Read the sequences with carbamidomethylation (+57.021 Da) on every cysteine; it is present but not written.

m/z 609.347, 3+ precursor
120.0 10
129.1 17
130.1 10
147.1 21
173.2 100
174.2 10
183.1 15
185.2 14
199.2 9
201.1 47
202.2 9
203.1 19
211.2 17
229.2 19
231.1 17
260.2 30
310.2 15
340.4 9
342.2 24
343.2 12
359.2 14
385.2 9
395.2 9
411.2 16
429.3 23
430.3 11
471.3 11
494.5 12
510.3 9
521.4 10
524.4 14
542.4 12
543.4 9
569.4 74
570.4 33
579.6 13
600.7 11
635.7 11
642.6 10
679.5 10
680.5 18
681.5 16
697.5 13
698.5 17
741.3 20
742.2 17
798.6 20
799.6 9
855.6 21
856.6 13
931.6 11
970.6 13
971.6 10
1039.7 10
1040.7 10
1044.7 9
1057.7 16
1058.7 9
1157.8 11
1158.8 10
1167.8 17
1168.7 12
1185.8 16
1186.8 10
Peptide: SIIDLVGASDGTQPLVLK
Match probability: 99%
Modifications: none | Taxon: Toxoplasma gondii | Measured neutral mass: 1825.019 Da
Annotated peaks: {"a2": 173.2, "y5": 569.4, "b2": 201.1, "y5 isotope": 570.4, "y2": 260.2, "y3-NH3": 342.2, "b4": 429.3, "y8": 855.6, "y1": 147.1, "y7": 798.6, "b7-H2O or y6-NH3": 680.5, "b7": 698.5, "y12": 1185.8, "y10": 1057.7, "b4-H2O": 411.2, "b2-H2O": 183.1, "y3": 359.2, "b5-H2O": 524.4, "y6": 697.5, "y8 isotope": 856.6, "y9": 970.6, "b5": 542.4, "y6-H2O": 679.5, "y12 isotope": 1186.8, "y7 isotope": 799.6, "y10 isotope": 1058.7}

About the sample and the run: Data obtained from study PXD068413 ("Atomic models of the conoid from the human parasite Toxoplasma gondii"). Sample origin: Toxoplasma gondii. Proteolysis was carried out with trypsin. Instrument of acquisition: Orbitrap Eclipse. Fragments were measured at unit resolution, so match them within 0.5 m/z.